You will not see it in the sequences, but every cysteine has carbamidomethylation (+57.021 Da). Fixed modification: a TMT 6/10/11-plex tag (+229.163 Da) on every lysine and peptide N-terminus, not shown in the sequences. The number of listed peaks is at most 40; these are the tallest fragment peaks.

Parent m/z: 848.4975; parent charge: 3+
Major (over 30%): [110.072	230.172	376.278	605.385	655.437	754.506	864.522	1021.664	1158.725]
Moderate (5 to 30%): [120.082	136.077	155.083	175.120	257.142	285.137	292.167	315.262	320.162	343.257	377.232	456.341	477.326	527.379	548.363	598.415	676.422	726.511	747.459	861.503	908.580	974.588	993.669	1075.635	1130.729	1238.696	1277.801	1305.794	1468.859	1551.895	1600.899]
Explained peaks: 376.278: y1 +K; 477.326: y2 +T; 548.363: y3 +A; 605.385: y4 +G; 676.422: y5 +A; 747.459: y6 +A; 861.503: y7 +N; 974.588: y8 +L; 1075.635: y9 +T; 1238.696: y10 +Y; 343.257: b1 +L; 456.341: b2 +L; 527.379: b3 +A; 598.415: b4 +A; 655.437: b5 +G; 754.506: b6 +V; 908.580: b8 +PG; 1021.664: b9 +L; 1158.725: b10 +H; 1305.794: b11 +F; 1468.859: b12 +Y; 1551.895: b13-H2O; 315.262: a1; 726.511: a6; 993.669: a9; 1130.729: a10; 1277.801: a11; 155.083: int. PG; 257.142: int. HF-CO; 285.137: int. HF; 110.072: Imm-H; 120.082: Imm-F; 136.077: Imm-Y; 230.172: tag ion
Suggested sequence: LLAAGVPGLHFYTLNAAGATK - high, 99%
Modifications: only the fixed ones
Chemical formula: C113[13C]8H193N27[15N]2O30
Monoisotopic mass: 2542.4677 Da
Precursor mass error: +1.2 ppm
Cleavages seen: 19 of 20
Protein's organism: Cupriavidus necator
Order not shown by the fragments: P7-G8

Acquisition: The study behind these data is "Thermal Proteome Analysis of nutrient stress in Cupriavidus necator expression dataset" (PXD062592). Source organism: Cupriavidus necator H16. Recorded for this sample: strain: H16; material: cells. The enzyme used for digestion was trypsin. The instrument in this experiment was Q Exactive. The software merged each recognised isotope cluster into one peak at charge 1.